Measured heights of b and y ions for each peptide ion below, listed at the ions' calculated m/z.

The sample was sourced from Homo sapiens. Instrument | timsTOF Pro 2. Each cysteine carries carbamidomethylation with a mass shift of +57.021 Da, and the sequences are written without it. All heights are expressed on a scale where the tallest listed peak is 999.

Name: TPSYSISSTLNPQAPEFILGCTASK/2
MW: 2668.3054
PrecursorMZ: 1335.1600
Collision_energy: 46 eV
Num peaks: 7
623.282 619 y6
649.319 859 b6
736.351 619 b7
1037.515 689 b10
1151.558 169 b11
1222.614 999 y11
1518.762 352 y14

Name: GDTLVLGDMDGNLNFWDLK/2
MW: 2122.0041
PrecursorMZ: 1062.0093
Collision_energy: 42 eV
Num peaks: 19
274.103 687 b3
375.224 843 y3
387.187 489 b4
486.256 749 b5
561.303 437 y4
599.340 999 b6
656.361 780 b7
708.372 250 y5
771.388 437 b8
822.414 489 y6
902.429 125 b9
935.499 354 y7
1049.542 94 y8
1106.563 250 y9
1188.520 635 b12
1221.590 614 y10
1352.630 520 y11
1524.679 260 y13
1637.763 448 y14

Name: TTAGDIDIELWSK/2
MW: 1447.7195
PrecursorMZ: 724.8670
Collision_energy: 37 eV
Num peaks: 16
234.145 805 y2
420.224 906 y3
446.188 703 b5
533.308 102 y4
559.272 416 b6
662.351 296 y5
775.435 721 y6
787.383 92 b8
890.462 999 y7
916.426 361 b9
1003.546 749 y8
1029.510 462 b10
1118.573 342 y9
1175.594 324 y10
1246.631 629 y11
1347.679 759 y12

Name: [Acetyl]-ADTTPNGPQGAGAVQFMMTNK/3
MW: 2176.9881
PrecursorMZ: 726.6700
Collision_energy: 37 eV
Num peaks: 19
330.130 989 b3
362.203 847 y3
431.177 409 b4
450.209 380 y7^2+
493.244 619 y4
624.284 999 y5
642.273 428 b6
699.294 257 b7
740.358 628 y14^2+
771.353 419 y6
874.416 333 y17^2+
899.411 885 y7
998.480 951 y8
1069.517 295 y9
1109.486 390 b12
1126.538 619 y10
1180.523 466 b13
1254.597 200 y12
1479.708 171 y14

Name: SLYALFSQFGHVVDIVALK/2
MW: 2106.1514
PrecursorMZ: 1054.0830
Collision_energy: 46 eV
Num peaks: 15
331.234 757 y3
364.187 571 b3
430.302 685 y4
435.224 885 b4
543.386 899 y5
548.308 814 b5
658.413 814 y6
757.482 913 y7
856.550 999 y8
993.609 385 y9
1050.631 728 y10
1114.557 871 b10
1197.699 528 y11
1325.758 485 y12
1564.779 257 b14

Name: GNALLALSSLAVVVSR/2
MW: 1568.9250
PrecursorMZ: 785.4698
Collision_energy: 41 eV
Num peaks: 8
243.109 999 b3
469.277 608 b5
630.393 500 y6
743.477 109 y7
830.509 532 y8
917.541 717 y9
1030.625 478 y10
1214.747 271 y12

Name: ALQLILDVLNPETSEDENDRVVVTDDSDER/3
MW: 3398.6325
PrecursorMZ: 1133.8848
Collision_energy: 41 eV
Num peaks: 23
313.187 458 b3
426.271 999 b4
506.221 400 y4
539.355 635 b5
652.439 435 b6
760.353 53 y13^2+
767.466 300 b7
837.322 594 y7
866.535 911 b8
936.391 676 y8
979.619 694 b9
1035.459 176 y9
1093.662 306 b10
1105.470 423 y19^2+
1134.527 488 y10
1153.996 981 y20^2+
1211.018 247 y21^2+
1232.632 605 b22^2+
1267.560 329 y22^2+
1317.094 217 y23^2+
1374.608 153 y24^2+
1431.150 529 y25^2+
1487.692 376 y26^2+

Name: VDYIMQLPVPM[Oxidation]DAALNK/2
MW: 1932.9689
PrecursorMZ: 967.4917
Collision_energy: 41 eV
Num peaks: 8
445.277 746 y4
491.250 893 b4
622.291 799 b5
863.433 999 b7
875.429 799 y8
1059.554 240 b9
1071.550 120 y10
1312.693 586 y12